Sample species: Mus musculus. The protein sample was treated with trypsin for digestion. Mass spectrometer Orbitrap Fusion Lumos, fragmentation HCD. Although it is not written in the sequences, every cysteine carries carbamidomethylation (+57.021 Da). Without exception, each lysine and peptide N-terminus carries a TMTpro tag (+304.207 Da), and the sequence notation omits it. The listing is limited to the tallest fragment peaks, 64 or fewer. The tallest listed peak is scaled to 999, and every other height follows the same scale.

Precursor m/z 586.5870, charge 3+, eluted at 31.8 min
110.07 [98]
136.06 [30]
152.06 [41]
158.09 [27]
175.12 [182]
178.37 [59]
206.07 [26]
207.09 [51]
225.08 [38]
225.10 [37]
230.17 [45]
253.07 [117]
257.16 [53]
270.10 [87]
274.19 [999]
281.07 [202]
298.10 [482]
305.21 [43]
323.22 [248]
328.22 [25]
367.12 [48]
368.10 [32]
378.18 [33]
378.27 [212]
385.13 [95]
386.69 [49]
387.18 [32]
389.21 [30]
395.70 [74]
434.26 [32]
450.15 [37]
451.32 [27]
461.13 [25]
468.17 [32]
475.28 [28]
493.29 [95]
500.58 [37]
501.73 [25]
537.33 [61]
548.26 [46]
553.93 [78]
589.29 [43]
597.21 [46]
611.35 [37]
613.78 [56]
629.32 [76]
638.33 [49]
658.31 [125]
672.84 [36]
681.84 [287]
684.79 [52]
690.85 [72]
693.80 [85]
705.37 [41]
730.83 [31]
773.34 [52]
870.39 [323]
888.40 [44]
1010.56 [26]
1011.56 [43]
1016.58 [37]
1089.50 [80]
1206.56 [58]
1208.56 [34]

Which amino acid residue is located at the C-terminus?
Arginine (R).

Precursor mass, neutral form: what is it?
1756.739 Da = 3 × (m/z − 1.00728).

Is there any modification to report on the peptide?
The answer is yes: phosphorylation on S7.

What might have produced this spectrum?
{"CHSTPDS[Phospho]AEDVR": "confident, 98%"}

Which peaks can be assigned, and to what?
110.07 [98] [immonium H]
136.06 [30] [?]
152.06 [41] [?]
158.09 [27] [y1-NH3]
175.12 [182] [y1]
178.37 [59] [?]
206.07 [26] [?]
207.09 [51] [?]
225.08 [38] [?]
225.10 [37] [?]
230.17 [45] [?]
253.07 [117] [?]
257.16 [53] [y2-NH3]
270.10 [87] [?]
274.19 [999] [y2]
281.07 [202] [?]
298.10 [482] [?]
305.21 [43] [cleaved tag]
323.22 [248] [?]
328.22 [25] [?]
367.12 [48] [?]
368.10 [32] [?]
378.18 [33] [?]
378.27 [212] [?]
385.13 [95] [?]
386.69 [49] [b4-H2O^2+]
387.18 [32] [?]
389.21 [30] [y3]
395.70 [74] [b4^2+]
434.26 [32] [?]
450.15 [37] [?]
451.32 [27] [?]
461.13 [25] [?]
468.17 [32] [?]
475.28 [28] [?]
493.29 [95] [?]
500.58 [37] [?]
501.73 [25] [b6^2+]
537.33 [61] [?]
548.26 [46] [?]
553.93 [78] [precursor-H3PO4^3+]
589.29 [43] [y5]
597.21 [46] [?]
611.35 [37] [?]
613.78 [56] [?]
629.32 [76] [?]
638.33 [49] [?]
658.31 [125] [y6-H3PO4]
672.84 [36] [?]
681.84 [287] [?]
684.79 [52] [?]
690.85 [72] [?]
693.80 [85] [b10-H3PO4^2+]
705.37 [41] [?]
730.83 [31] [?]
773.34 [52] [y7-H3PO4]
870.39 [323] [y8-H3PO4]
888.40 [44] [?]
1010.56 [26] [?]
1011.56 [43] [?]
1016.58 [37] [?]
1089.50 [80] [?]
1206.56 [58] [?]
1208.56 [34] [?]

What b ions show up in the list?
b4 and b6.

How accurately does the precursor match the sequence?
The calculated m/z is 586.5877, so the error is -1.2 ppm.

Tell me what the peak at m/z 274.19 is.
The peak at m/z 274.19 comes from y2, that is, the last 2 residues (VR), charge 1+.

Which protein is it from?
Alpha-2-HS-glycoprotein (Ahsg, P29699), residues 132 to 143.